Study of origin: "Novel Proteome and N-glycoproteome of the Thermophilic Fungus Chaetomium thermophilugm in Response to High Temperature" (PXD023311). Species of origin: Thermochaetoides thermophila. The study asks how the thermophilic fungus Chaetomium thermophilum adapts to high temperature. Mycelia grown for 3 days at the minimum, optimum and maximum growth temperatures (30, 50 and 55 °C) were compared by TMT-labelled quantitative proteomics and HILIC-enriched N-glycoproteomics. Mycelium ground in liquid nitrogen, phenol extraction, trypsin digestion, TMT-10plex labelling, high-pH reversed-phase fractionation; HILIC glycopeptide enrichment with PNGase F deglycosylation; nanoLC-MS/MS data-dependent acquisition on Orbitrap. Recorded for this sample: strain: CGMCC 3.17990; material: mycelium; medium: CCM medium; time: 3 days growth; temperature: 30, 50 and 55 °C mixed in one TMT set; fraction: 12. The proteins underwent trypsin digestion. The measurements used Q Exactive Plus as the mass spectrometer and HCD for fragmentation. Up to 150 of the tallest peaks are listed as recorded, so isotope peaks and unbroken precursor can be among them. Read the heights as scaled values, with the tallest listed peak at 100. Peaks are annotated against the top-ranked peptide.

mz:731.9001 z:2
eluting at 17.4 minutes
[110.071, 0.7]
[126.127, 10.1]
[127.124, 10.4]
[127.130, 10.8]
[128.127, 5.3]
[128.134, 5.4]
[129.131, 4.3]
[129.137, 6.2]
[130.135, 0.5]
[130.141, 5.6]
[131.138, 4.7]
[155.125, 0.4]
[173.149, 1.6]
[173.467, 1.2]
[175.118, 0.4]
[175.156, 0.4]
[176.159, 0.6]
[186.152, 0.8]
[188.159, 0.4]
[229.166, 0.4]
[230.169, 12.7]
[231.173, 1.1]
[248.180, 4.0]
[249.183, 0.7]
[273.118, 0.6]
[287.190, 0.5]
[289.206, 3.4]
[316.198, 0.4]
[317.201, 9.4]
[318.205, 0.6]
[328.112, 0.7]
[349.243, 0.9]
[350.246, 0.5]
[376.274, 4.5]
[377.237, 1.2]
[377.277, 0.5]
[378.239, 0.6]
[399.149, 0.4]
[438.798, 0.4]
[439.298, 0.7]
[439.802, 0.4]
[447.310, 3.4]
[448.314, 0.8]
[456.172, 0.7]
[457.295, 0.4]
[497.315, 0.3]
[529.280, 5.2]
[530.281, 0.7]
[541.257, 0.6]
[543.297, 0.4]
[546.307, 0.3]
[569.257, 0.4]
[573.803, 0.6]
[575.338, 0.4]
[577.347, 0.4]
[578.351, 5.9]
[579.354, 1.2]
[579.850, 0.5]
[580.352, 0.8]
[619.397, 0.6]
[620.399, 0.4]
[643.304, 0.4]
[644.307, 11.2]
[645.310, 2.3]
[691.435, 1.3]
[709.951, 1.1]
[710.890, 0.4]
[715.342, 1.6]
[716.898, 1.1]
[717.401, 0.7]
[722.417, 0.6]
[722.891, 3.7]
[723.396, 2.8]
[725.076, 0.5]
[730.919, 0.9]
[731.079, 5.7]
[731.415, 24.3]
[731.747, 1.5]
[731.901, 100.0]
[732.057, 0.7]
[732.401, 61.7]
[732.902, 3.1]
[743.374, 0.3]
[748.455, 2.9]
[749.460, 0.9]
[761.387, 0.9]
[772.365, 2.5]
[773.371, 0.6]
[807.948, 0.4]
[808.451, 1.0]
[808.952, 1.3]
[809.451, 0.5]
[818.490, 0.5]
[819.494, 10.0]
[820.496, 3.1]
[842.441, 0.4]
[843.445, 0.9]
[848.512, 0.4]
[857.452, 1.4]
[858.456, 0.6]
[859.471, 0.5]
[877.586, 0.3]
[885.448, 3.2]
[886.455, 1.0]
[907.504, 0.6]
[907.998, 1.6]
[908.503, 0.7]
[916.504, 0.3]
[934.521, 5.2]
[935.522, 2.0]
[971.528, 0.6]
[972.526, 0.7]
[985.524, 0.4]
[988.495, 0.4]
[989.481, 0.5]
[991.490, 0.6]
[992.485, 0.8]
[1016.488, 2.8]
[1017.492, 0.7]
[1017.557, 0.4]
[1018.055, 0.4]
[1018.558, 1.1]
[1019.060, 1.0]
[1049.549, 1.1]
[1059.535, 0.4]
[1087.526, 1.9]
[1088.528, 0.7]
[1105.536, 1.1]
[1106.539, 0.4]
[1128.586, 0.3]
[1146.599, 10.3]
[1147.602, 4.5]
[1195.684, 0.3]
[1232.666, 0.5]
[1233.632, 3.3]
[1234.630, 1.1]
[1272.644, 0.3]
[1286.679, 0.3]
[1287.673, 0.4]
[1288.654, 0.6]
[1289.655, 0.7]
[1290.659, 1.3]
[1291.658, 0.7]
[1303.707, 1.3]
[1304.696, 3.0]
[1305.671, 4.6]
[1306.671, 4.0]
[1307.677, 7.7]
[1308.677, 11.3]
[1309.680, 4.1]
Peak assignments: reporter ion (126.13); reporter ion (127.12); reporter ion (127.13); reporter ion (128.13); reporter ion (128.13); reporter ion (129.13); reporter ion (129.14); reporter ion (130.14); reporter ion (130.14); reporter ion (131.14); intact tag (230.17); intact tag+i (231.17); a1 (289.21); b1 (317.20); b1+i (318.21); internal PDD (328.11); y1 (376.27); y1+i (377.28); internal PDDA (399.15); y2 (447.31); y2+i (448.31); internal PDDAG (456.17); b3 (529.28); b3+i (530.28); internal PDDAGI (569.26); y9²⁺ (573.80); y3 (578.35); y3+i (579.35); y3+2i (580.35); b4 (644.31); b4+i (645.31); y4 (691.44); b5 (715.34); precursor-H2O²⁺ (722.89); precursor-H2O²⁺+i (723.40); precursor²⁺ (731.90); precursor²⁺+i (732.40); precursor²⁺+2i (732.90); y5 (748.46); y5+i (749.46); b6 (772.37); b6+i (773.37); y6 (819.49); y6+i (820.50); a7 (857.45); a7+i (858.46); b7 (885.45); b7+i (886.46); y7-H2O (916.50); y7 (934.52); y7+i (935.52); a8 (988.50); b8 (1016.49); b8+i (1017.49); y8 (1049.55); a9 (1059.54); b9 (1087.53); b9+i (1088.53); y9-H2O (1128.59); y9 (1146.60); y9+i (1147.60)
Candidate: (tmt)-SPDDAGIMAK(tmt)
Confidence in the match: 0.99
Other contenders: none in contention
PTMs: a TMT 6/10/11-plex tag on the N-terminus and a TMT 6/10/11-plex tag on K10
Chemical formula: C57[13C]8H109N13[15N]2O20S
Theoretical neutral mass: 1461.7903 Da
Mass error: -3.2 ppm
Matched intensity: 74%
Bonds covered: 9 of 9
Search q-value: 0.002
Organism: Chaetomium thermophilum
Observed mass: 1461.786 Da